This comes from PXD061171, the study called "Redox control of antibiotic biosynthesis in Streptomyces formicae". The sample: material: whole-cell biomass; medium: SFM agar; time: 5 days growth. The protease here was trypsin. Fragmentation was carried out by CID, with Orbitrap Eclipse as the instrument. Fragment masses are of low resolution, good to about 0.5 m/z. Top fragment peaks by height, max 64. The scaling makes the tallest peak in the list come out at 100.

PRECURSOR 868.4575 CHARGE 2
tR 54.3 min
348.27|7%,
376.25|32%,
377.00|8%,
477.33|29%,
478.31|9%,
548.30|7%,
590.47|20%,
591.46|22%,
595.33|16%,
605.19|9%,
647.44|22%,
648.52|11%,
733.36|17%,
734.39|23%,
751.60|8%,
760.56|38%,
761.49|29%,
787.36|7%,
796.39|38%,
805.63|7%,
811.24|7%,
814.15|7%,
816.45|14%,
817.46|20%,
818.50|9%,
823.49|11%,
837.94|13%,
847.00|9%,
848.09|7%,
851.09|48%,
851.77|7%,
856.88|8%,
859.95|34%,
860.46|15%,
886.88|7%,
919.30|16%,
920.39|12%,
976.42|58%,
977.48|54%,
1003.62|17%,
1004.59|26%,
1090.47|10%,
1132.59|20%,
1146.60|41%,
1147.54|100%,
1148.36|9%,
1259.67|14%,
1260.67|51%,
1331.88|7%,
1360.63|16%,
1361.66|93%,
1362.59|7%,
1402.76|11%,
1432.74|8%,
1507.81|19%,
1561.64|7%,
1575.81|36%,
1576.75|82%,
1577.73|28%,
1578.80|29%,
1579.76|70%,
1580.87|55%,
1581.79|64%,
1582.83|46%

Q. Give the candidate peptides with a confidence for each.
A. [+304.2071]-ATIGIGGEQGAAAC[+57.0215]R
Estimated probability: 0.99

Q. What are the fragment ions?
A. 548.30 (y5); 605.19 (y6); 733.36 (y7); 919.30 (y9); 976.42 (y10); 1146.60 (y12); 1259.67 (y13); 1360.63 (y14); 376.25 (b1); 590.47 (b3); 647.44 (b4); 760.56 (b5); 817.46 (b6); 1003.62 (b8); 348.27 (a1); 477.33 (b2 or y4); 859.95 (p-H2O++); 648.52 (b4 iso1); 818.50 (b6 iso1)

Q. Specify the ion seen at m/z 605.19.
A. m/z 605.19 = y6; the last 6 residues (GAAACR), charge 1+.